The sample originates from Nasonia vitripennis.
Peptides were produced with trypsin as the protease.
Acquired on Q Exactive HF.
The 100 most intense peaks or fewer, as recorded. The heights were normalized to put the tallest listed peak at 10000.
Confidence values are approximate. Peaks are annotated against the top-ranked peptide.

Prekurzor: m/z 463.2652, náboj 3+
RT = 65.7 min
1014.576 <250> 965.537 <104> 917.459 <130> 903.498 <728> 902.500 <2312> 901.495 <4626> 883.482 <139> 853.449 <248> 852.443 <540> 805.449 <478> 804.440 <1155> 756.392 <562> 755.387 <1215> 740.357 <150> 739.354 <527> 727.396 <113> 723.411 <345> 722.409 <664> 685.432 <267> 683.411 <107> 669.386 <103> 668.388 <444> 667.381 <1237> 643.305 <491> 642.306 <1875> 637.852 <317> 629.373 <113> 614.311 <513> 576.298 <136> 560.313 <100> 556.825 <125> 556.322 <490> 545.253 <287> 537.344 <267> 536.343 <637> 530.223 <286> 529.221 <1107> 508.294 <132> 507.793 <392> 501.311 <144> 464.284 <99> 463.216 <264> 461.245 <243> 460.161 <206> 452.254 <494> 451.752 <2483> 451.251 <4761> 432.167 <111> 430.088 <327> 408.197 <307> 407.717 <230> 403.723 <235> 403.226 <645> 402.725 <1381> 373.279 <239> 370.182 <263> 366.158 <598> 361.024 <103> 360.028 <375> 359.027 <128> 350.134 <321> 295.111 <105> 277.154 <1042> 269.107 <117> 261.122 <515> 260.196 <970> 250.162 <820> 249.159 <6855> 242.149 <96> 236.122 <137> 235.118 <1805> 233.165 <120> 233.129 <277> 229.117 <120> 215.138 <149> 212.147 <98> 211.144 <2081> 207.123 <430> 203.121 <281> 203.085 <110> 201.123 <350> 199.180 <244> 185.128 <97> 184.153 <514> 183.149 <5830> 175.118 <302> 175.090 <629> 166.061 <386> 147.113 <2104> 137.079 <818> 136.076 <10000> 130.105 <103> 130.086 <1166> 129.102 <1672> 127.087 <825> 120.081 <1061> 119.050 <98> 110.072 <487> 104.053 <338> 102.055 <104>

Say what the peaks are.
y1 (147.113); y2 (260.196); y3 (373.279); y4 (536.343); y5 (667.381); y6 (804.440); y6++ (402.725); y7 (901.495); y7++ (451.251); y8 (1014.576); y8++ (507.793); y9++ (556.322); y10++ (637.852); b2 (277.154); b7 (852.443); y1-H2O (129.102); y1-NH3 (130.086); a2 (249.159); int. PL-CO (183.149); int. PH-CO (207.123); int. PL (211.144); int. YP-CO (233.129); int. PH (235.118); int. YP (261.122); int. HM (269.107); int. MY (295.111); int. PHM (366.158); int. MYI (408.197); int. HMY (432.167); int. PHMY (529.221); int. HMYI (545.253); int. PLPHM (576.298); int. PHMYI (642.306); int. PLPHMY (739.354); int. PHMYII (755.387); Imm-M (104.053); Imm-H (110.072); Imm-Y (136.076); y1-H2O isotope (130.105); Imm-Y isotope (137.079); int. PL-CO isotope (184.153); int. PL isotope (212.147); int. PH isotope (236.122); a2 isotope (250.162); y6++ isotope (403.226); y7++ isotope (451.752); y7++ 2nd isotope (452.254); y8++ isotope (508.294); int. PHMY isotope (530.223); y4 isotope (537.344); y9++ isotope (556.825); int. PHMYI isotope (643.305); y5 isotope (668.388); y5 2nd isotope (669.386); int. PLPHMY isotope (740.357); int. PHMYII isotope (756.392); y6 isotope (805.449); b7 isotope (853.449); y7 isotope (902.500); y7 2nd isotope (903.498)

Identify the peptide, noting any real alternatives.
1. IYPLPHMYIIK [firm, 99%]